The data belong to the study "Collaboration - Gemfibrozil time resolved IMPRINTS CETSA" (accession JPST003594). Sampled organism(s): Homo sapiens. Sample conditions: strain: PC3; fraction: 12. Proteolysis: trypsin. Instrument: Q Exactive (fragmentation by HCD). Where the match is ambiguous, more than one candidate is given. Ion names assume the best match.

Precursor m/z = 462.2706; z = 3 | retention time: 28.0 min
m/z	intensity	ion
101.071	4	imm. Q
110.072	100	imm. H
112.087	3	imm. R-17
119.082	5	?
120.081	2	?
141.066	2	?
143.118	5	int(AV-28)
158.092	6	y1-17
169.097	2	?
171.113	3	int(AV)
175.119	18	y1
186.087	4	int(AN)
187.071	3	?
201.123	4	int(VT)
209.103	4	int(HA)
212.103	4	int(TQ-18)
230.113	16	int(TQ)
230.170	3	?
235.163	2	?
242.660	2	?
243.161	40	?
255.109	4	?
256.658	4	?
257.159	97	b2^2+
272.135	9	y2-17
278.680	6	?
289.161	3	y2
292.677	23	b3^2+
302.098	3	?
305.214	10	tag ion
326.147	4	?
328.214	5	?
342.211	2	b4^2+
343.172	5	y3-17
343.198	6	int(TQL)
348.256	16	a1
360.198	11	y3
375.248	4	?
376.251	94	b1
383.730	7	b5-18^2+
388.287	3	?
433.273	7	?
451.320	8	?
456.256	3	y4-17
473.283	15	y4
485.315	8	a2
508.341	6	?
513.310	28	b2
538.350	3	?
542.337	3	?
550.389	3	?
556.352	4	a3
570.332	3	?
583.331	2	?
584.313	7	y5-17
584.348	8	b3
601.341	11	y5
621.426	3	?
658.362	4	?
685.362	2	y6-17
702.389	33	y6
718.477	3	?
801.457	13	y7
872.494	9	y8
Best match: [+304.2071]-AHAVTQLANR
Match confidence: near certain, 99%
Not ruled out: none close
Monoisotopic mass: 1383.7907 Da; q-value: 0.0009; Protein: T-complex protein 1 subunit beta (CCT2, P78371); Position in protein: 418-427; Protein's organism: Homo sapiens; Cleavage: one end was not made by the enzyme; Order not shown by the fragments: none